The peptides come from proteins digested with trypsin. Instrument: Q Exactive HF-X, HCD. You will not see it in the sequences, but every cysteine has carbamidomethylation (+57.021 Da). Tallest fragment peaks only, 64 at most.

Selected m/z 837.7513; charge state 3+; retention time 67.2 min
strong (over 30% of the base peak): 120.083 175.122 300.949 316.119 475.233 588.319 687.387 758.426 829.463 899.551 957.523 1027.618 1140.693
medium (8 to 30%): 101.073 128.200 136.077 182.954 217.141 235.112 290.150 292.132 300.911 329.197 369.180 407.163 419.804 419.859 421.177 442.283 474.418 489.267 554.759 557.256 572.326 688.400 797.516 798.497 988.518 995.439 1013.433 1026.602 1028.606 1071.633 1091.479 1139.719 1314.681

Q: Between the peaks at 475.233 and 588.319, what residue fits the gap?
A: The residue mass of leucine or isoleucine (L/I) is 113.084, which matches the gap of 113.086.

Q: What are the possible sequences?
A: YQDETGAFTIAEDLQAAVINADR - 0.99

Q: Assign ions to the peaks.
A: 758.43 y7 | 829.46 y8 | 588.32 y5 | 687.39 y6 | 957.52 y9 | 475.23 y4 | 120.08 imm(F) | 316.12 internal AED | 175.12 y1 | 988.52 y19++ | 292.13 b2 | 136.08 imm(Y) | 407.16 b3 | 1013.43 b9 | 290.15 y2 | 1314.68 y12 | 101.07 imm(Q)
Probable co-eluting peptide: FSEGLLQTLIEIGPR (2+), giving 235.11 b2 | 329.20 y3 | 421.18 b4 | 442.28 y4 | 1026.60 y9